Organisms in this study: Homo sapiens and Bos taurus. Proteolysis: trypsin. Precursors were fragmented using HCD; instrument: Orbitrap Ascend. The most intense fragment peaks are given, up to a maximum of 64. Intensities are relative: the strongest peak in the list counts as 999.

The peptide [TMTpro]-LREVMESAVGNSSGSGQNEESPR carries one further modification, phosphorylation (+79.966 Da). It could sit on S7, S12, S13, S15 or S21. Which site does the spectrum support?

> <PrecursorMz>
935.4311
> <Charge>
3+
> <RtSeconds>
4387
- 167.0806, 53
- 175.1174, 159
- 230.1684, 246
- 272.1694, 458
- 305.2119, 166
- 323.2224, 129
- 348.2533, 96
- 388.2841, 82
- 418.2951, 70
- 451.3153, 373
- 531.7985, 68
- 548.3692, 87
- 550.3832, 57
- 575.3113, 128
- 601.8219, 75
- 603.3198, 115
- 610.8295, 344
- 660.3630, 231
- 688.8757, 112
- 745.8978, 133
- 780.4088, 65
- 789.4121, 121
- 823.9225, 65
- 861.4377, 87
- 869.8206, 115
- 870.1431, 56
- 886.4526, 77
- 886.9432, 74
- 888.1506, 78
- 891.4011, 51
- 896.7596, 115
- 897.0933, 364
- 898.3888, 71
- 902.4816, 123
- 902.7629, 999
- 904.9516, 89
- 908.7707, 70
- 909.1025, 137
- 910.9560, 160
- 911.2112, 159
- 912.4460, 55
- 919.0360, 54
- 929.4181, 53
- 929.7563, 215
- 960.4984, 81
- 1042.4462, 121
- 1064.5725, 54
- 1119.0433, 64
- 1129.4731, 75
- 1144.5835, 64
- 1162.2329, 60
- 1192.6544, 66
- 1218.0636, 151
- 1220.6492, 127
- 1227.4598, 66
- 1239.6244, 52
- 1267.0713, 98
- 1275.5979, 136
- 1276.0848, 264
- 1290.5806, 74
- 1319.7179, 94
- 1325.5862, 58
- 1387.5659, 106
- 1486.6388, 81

The modification is placed on S21, which gives [TMTpro]-LREVMESAVGNSSGSGQNEES[Phospho]PR. The assignment to S21 agrees with b15 2+ at 904.9516 and b19 2+ at 1119.0433, while the assignment to S15 does not. There is a fit between b14 2+ at 861.4377, b15 2+ at 904.9516 and b19 2+ at 1119.0433 and S21, and none between b14 2+ at 861.4377, b15 2+ at 904.9516 and b19 2+ at 1119.0433 and S13. S21 accounts for b12 2+ at 789.4121, b14 2+ at 861.4377 and b15 2+ at 904.9516, which S12 cannot do.

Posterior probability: 0.99
Fragment annotation:
902.7629: p-H3PO4 3+
272.1694: y2
610.8295: b8 2+
660.3630: b9 2+
929.7563: p-NH3 3+
305.2119: tag ion
175.1174: y1
1218.0636: b21-H3PO4 2+
745.8978: b11 2+
575.3113: b7 2+
1220.6492: b8
789.4121: b12 2+
1042.4462: y10-H3PO4
688.8757: b10 2+
1387.5659: y14-H3PO4
1319.7179: b9
904.9516: b15 2+
861.4377: b14 2+
1486.6388: y15-H3PO4
1129.4731: y11-H3PO4
601.8219: b8-H2O 2+
898.3888: y8-H3PO4
418.2951: b1
531.7985: b6 2+
1227.4598: y11
1192.6544: a8
823.9225: b13-H2O 2+
780.4088: b12-H2O 2+
1119.0433: b19 2+
929.4181: p-H2O 3+